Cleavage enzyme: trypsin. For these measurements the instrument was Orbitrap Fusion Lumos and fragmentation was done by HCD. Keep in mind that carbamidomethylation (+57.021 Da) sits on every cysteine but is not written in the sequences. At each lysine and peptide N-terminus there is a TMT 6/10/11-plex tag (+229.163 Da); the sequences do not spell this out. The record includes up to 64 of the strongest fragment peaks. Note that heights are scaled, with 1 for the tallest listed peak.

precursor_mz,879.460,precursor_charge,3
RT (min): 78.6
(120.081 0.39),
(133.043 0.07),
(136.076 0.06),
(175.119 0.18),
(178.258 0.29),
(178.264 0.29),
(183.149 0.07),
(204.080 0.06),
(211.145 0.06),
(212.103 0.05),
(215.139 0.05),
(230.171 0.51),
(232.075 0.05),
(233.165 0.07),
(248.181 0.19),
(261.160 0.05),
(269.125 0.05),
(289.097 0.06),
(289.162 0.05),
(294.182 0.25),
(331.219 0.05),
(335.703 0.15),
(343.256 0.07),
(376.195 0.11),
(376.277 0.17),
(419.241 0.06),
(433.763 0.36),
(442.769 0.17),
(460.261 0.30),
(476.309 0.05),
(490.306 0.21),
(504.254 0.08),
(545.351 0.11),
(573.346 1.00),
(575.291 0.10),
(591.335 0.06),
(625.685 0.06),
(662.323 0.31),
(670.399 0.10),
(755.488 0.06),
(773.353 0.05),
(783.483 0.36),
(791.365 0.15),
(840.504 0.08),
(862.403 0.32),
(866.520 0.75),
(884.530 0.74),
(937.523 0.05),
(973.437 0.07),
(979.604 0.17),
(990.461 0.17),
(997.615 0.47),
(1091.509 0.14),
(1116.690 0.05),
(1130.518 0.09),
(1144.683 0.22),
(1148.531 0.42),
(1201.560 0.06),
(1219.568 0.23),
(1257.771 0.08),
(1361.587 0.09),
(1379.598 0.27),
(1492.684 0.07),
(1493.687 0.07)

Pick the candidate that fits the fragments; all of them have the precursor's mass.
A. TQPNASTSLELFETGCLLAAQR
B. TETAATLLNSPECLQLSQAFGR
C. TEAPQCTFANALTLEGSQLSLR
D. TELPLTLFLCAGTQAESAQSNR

Answer D: TELPLTLFLCAGTQAESAQSNR.

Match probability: 99%
Fragment matches: 120.081 imm(F), 133.043 imm(C(cam)), 175.119 y1, 183.149 internal LP-CO, 204.080 internal CA-CO, 211.145 internal LP, 215.139 internal LT, 230.171 tag ion, 232.075 internal CA, 233.165 internal LF-CO, 261.160 internal LF, 289.097 internal CAG, 289.162 y2, 331.219 b1, 376.195 y3, 460.261 b2, 504.254 y4, 545.351 a3, 573.346 b3, 575.291 y5, 662.323 y6, 670.399 b4, 755.488 a5, 773.353 y7-H2O, 783.483 b5, 791.365 y7, 862.403 y8, 866.520 b6-H2O, 884.530 b6, 973.437 y9-NH3, 979.604 b7-H2O, 990.461 y9, 997.615 b7, 1091.509 y10, 1116.690 a8, 1130.518 y11-H2O, 1144.683 b8, 1148.531 y11, 1201.560 y12-H2O, 1219.568 y12, 1257.771 b9, 1361.587 y13-H2O, 1379.598 y13, 1492.684 y14, 1493.687 y14 M+1